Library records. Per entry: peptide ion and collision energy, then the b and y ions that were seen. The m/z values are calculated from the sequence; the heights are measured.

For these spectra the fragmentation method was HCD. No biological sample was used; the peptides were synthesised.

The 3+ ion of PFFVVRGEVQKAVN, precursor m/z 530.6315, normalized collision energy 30
[
m/z: 133.06 I: 30 id: y1
m/z: 232.13 I: 11 id: y2
m/z: 245.13 I: 43 id: b2
m/z: 303.17 I: 2 id: y3
m/z: 373.72 I: 2 id: b6++
m/z: 392.20 I: 8 id: b3
m/z: 394.22 I: 2 id: y7++
m/z: 431.26 I: 6 id: y4
m/z: 466.75 I: 2 id: b8++
m/z: 491.27 I: 3 id: b4
m/z: 500.78 I: 2 id: y9++
m/z: 516.29 I: 3 id: b9++
m/z: 550.31 I: 9 id: y10++
m/z: 559.32 I: 4 id: y5
m/z: 580.32 I: 6 id: b10++
m/z: 599.85 I: 25 id: y11++
m/z: 644.36 I: 6 id: b11++
m/z: 658.39 I: 4 id: y6
m/z: 673.38 I: 100 id: y12++
m/z: 679.88 I: 11 id: b12++
m/z: 729.42 I: 7 id: b13++
m/z: 746.92 I: 57 id: y13++
m/z: 787.43 I: 5 id: y7
m/z: 844.45 I: 1 id: y8
m/z: 1031.57 I: 3 id: b9
m/z: 1159.63 I: 3 id: b10
]

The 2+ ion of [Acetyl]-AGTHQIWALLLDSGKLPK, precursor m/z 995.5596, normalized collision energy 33
[
m/z: 147.11 I: 7 id: y1
m/z: 244.17 I: 48 id: y2
m/z: 272.12 I: 4 id: b3
m/z: 357.25 I: 17 id: y3
m/z: 409.18 I: 37 id: b4
m/z: 537.24 I: 100 id: b5
m/z: 542.37 I: 9 id: y5
m/z: 629.40 I: 19 id: y6
m/z: 650.33 I: 72 id: b6
m/z: 727.44 I: 9 id: y13++
m/z: 744.43 I: 10 id: y7
m/z: 836.40 I: 27 id: b7
m/z: 857.51 I: 6 id: y8
m/z: 860.00 I: 12 id: y15++
m/z: 873.98 I: 33 id: b16++
m/z: 907.44 I: 39 id: b8
m/z: 970.59 I: 9 id: y9
m/z: 1020.53 I: 30 id: b9
m/z: 1083.68 I: 14 id: y10
m/z: 1133.61 I: 18 id: b10
m/z: 1154.71 I: 12 id: y11
m/z: 1246.69 I: 10 id: b11
m/z: 1340.79 I: 29 id: y12
m/z: 1361.72 I: 11 id: b12
m/z: 1453.88 I: 15 id: y13
]

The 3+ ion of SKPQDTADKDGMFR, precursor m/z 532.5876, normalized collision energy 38
[
m/z: 157.10 I: 2 id: b3++
m/z: 175.12 I: 23 id: y1
m/z: 216.13 I: 29 id: b2
m/z: 322.19 I: 10 id: y2
m/z: 377.19 I: 7 id: y6++
m/z: 434.70 I: 5 id: y7++
m/z: 453.23 I: 5 id: y3
m/z: 470.22 I: 6 id: y8++
m/z: 510.25 I: 100 id: y4
m/z: 520.75 I: 13 id: y9++
m/z: 556.27 I: 2 id: b5
m/z: 578.26 I: 14 id: y10++
m/z: 625.28 I: 64 id: y5
m/z: 642.29 I: 17 id: y11++
m/z: 690.81 I: 48 id: y12++
m/z: 753.37 I: 42 id: y6
m/z: 868.40 I: 23 id: y7
m/z: 939.44 I: 17 id: y8
m/z: 1040.48 I: 24 id: y9
m/z: 1155.51 I: 40 id: y10
m/z: 1283.57 I: 8 id: y11
]

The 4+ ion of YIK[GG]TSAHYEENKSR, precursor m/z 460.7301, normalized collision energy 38
[
m/z: 175.12 I: 35 id: y1
m/z: 195.63 I: 4 id: y3++
m/z: 252.65 I: 21 id: y4++
m/z: 262.15 I: 84 id: y2
m/z: 277.15 I: 13 id: b2
m/z: 309.15 I: 2 id: y7+++
m/z: 317.17 I: 3 id: y5++
m/z: 354.84 I: 10 id: y8+++
m/z: 378.52 I: 2 id: y9+++
m/z: 381.69 I: 6 id: y6++
m/z: 390.25 I: 38 id: y3
m/z: 407.53 I: 4 id: y10+++
m/z: 441.21 I: 6 id: y11+++
m/z: 458.24 I: 3 id: b7++
m/z: 463.22 I: 30 id: y7++
m/z: 504.29 I: 42 id: y4
m/z: 519.29 I: 5 id: b3
m/z: 521.92 I: 3 id: y12+++
m/z: 531.75 I: 92 id: y8++
m/z: 559.62 I: 3 id: y13+++
m/z: 567.27 I: 25 id: y9++
m/z: 604.29 I: 2 id: b9++
m/z: 610.79 I: 64 id: y10++
m/z: 633.33 I: 52 id: y5
m/z: 661.31 I: 100 id: y11++
m/z: 762.37 I: 75 id: y6
m/z: 782.38 I: 10 id: y12++
m/z: 925.44 I: 91 id: y7
m/z: 1062.50 I: 16 id: y8
m/z: 1133.53 I: 4 id: y9
m/z: 1220.57 I: 6 id: y10
m/z: 1321.61 I: 3 id: y11
]

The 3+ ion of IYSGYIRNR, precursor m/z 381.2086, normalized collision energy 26
[
m/z: 175.12 I: 2 id: y1
m/z: 277.15 I: 2 id: b2
m/z: 389.72 I: 4 id: y6++
m/z: 433.24 I: 81 id: y7++
m/z: 514.77 I: 100 id: y8++
]

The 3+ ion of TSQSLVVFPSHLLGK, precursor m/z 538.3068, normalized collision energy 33
[
m/z: 147.11 I: 8 id: y1
m/z: 189.09 I: 22 id: b2
m/z: 204.13 I: 12 id: y2
m/z: 317.15 I: 4 id: b3
m/z: 317.22 I: 8 id: y3
m/z: 327.70 I: 2 id: y6++
m/z: 376.23 I: 52 id: y7++
m/z: 404.18 I: 5 id: b4
m/z: 430.30 I: 7 id: y4
m/z: 449.76 I: 33 id: y8++
m/z: 499.30 I: 4 id: y9++
m/z: 517.26 I: 7 id: b5
m/z: 548.83 I: 5 id: y10++
m/z: 567.36 I: 9 id: y5
m/z: 616.33 I: 9 id: b6
m/z: 648.89 I: 2 id: y12++
m/z: 654.39 I: 14 id: y6
m/z: 715.40 I: 3 id: b7
m/z: 751.45 I: 100 id: y7
m/z: 898.51 I: 44 id: y8
m/z: 997.58 I: 27 id: y9
m/z: 1096.65 I: 8 id: y10
m/z: 1209.74 I: 2 id: y11
m/z: 1296.77 I: 1 id: y12
]

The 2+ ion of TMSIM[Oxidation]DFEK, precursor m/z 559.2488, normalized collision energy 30
[
m/z: 147.11 I: 7 id: y1
m/z: 233.10 I: 23 id: b2
m/z: 276.16 I: 3 id: y2
m/z: 320.13 I: 6 id: b3
m/z: 399.69 I: 2 id: y6++
m/z: 423.22 I: 8 id: y3
m/z: 443.20 I: 2 id: y7++
m/z: 508.73 I: 5 id: y8++
m/z: 538.25 I: 8 id: y4
m/z: 685.29 I: 20 id: y5
m/z: 798.37 I: 12 id: y6
m/z: 885.40 I: 100 id: y7
m/z: 1016.44 I: 4 id: y8
]

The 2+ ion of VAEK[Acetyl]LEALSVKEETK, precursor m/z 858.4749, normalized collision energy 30
[
m/z: 147.11 I: 8 id: y1
m/z: 171.11 I: 18 id: b2
m/z: 248.16 I: 24 id: y2
m/z: 300.16 I: 38 id: b3
m/z: 377.20 I: 8 id: y3
m/z: 470.26 I: 46 id: b4
m/z: 506.25 I: 20 id: y4
m/z: 583.34 I: 22 id: b5
m/z: 623.85 I: 3 id: y11++
m/z: 634.34 I: 33 id: y5
m/z: 708.90 I: 32 id: y12++
m/z: 712.39 I: 12 id: b6
m/z: 733.41 I: 16 id: y6
m/z: 773.42 I: 48 id: y13++
m/z: 783.42 I: 17 id: b7
m/z: 808.94 I: 31 id: y14++
m/z: 820.44 I: 63 id: y7
m/z: 896.51 I: 10 id: b8
m/z: 933.53 I: 41 id: y8
m/z: 1004.56 I: 61 id: y9
m/z: 1133.60 I: 100 id: y10
m/z: 1246.69 I: 70 id: y11
m/z: 1339.75 I: 5 id: b12
m/z: 1416.79 I: 13 id: y12
m/z: 1468.79 I: 11 id: b13
m/z: 1545.84 I: 6 id: y13
m/z: 1569.84 I: 2 id: b14
]

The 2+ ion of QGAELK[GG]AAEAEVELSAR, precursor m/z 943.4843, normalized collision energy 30
[
m/z: 175.12 I: 6 id: y1
m/z: 186.09 I: 5 id: b2
m/z: 246.16 I: 4 id: y2
m/z: 257.12 I: 8 id: b3
m/z: 333.19 I: 13 id: y3
m/z: 386.17 I: 13 id: b4
m/z: 446.27 I: 14 id: y4
m/z: 499.25 I: 8 id: b5
m/z: 575.31 I: 15 id: y5
m/z: 674.38 I: 14 id: y6
m/z: 694.36 I: 10 id: y12++
m/z: 741.39 I: 9 id: b6
m/z: 750.90 I: 6 id: y13++
m/z: 777.39 I: 3 id: b14++
m/z: 803.43 I: 16 id: y7
m/z: 812.43 I: 5 id: b7
m/z: 815.43 I: 2 id: y14++
m/z: 850.94 I: 1 id: y15++
m/z: 874.46 I: 32 id: y8
m/z: 883.46 I: 2 id: b8
m/z: 1003.51 I: 34 id: y9
m/z: 1074.54 I: 62 id: y10
m/z: 1145.58 I: 100 id: y11
m/z: 1387.72 I: 24 id: y12
m/z: 1500.80 I: 8 id: y13
m/z: 1629.84 I: 2 id: y14
]

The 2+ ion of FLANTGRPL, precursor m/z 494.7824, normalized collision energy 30
[
m/z: 132.10 I: 5 id: y1
m/z: 229.15 I: 6 id: y2
m/z: 261.16 I: 36 id: b2
m/z: 332.20 I: 6 id: b3
m/z: 421.25 I: 1 id: y8++
m/z: 442.28 I: 14 id: y4
m/z: 446.24 I: 1 id: b4
m/z: 543.32 I: 14 id: y5
m/z: 657.37 I: 33 id: y6
m/z: 728.40 I: 100 id: y7
m/z: 760.41 I: 2 id: b7
m/z: 841.49 I: 8 id: y8
]

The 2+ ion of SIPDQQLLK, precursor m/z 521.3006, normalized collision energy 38
[
m/z: 147.11 I: 50 id: y1
m/z: 201.12 I: 22 id: b2
m/z: 260.20 I: 25 id: y2
m/z: 373.28 I: 20 id: y3
m/z: 421.24 I: 69 id: y7++
m/z: 501.34 I: 16 id: y4
m/z: 629.40 I: 44 id: y5
m/z: 744.43 I: 100 id: y6
m/z: 841.48 I: 97 id: y7
]

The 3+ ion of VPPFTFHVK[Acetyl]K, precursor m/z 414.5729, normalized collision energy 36
[
m/z: 147.11 I: 27 id: y1
m/z: 197.13 I: 22 id: b2
m/z: 277.18 I: 14 id: y4++
m/z: 317.22 I: 100 id: y2
m/z: 350.71 I: 8 id: y5++
m/z: 401.23 I: 13 id: y6++
m/z: 416.29 I: 50 id: y3
m/z: 474.77 I: 16 id: y7++
m/z: 523.30 I: 22 id: y8++
m/z: 553.35 I: 53 id: y4
m/z: 571.82 I: 3 id: y9++
m/z: 700.41 I: 29 id: y5
m/z: 801.46 I: 59 id: y6
m/z: 826.42 I: 2 id: b7
m/z: 948.53 I: 42 id: y7
m/z: 1045.58 I: 7 id: y8
]

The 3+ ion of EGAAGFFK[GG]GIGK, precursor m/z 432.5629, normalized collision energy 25
[
m/z: 147.11 I: 9 id: y1
m/z: 187.07 I: 4 id: b2
m/z: 204.13 I: 68 id: y2
m/z: 258.11 I: 3 id: b3
m/z: 308.69 I: 40 id: y5++
m/z: 317.22 I: 9 id: y3
m/z: 374.24 I: 100 id: y4
m/z: 382.23 I: 73 id: y6++
m/z: 386.17 I: 2 id: b5
m/z: 455.76 I: 49 id: y7++
m/z: 484.27 I: 61 id: y8++
m/z: 519.79 I: 35 id: y9++
m/z: 533.24 I: 4 id: b6
m/z: 555.31 I: 8 id: y10++
m/z: 583.82 I: 6 id: y11++
m/z: 616.38 I: 37 id: y5
m/z: 680.30 I: 2 id: b7
m/z: 763.45 I: 43 id: y6
m/z: 910.51 I: 5 id: y7
m/z: 967.54 I: 5 id: y8
m/z: 979.46 I: 1 id: b9
]